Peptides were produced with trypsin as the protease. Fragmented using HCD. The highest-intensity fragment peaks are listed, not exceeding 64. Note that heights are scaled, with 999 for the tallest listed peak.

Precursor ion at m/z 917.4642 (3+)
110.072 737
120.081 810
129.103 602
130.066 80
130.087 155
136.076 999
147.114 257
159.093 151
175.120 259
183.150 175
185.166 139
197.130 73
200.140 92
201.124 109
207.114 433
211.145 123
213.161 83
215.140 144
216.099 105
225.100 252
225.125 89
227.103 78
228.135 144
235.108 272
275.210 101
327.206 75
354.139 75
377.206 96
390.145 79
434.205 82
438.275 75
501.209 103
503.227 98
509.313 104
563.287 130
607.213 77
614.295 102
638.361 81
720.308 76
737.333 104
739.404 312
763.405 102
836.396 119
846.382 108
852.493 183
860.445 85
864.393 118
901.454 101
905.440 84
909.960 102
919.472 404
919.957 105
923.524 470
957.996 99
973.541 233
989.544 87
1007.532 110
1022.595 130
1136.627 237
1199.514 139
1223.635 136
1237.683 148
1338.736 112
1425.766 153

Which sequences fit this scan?
YASGMNLVLDGGFSTTNVALTEAYKK
Conf.: firm

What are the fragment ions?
[(136.076, "Y immonium"), (120.081, "F immonium"), (129.103, "y1-18"), (923.524, "y8"), (207.114, "a2"), (739.404, "y6"), (235.108, "b2"), (147.114, "y1"), (1136.627, "y10"), (852.493, "y7"), (130.087, "y1-17"), (1425.766, "y13"), (1237.683, "y11"), (228.135, "internal NL"), (215.140, "internal LT"), (185.166, "internal LV-28"), (1022.595, "y9"), (836.396, "b8"), (1338.736, "y12"), (1007.532, "y19^2+"), (216.099, "internal TN"), (509.313, "y4"), (737.333, "b7"), (275.210, "y2"), (901.454, "y17^2+"), (957.996, "y18^2+"), (200.140, "internal NL-28"), (213.161, "internal LV"), (638.361, "y5"), (390.145, "internal SGMN"), (607.213, "b6-17"), (720.308, "b7-17"), (327.206, "internal NLV"), (438.275, "y3"), (197.130, "internal LT-18")]

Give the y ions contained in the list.
y1, y2, y3, y4, y5, y6, y7, y8, y9, y10, y11, y12, y13, y17, y18 and y19.

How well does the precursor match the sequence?
The mass error is +2.7 ppm, as the calculated m/z is 917.4617.

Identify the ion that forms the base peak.
The peak at m/z 136.076 is assigned to Y immonium, which represents the immonium ion of tyrosine.

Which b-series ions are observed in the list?
b2, b7 and b8.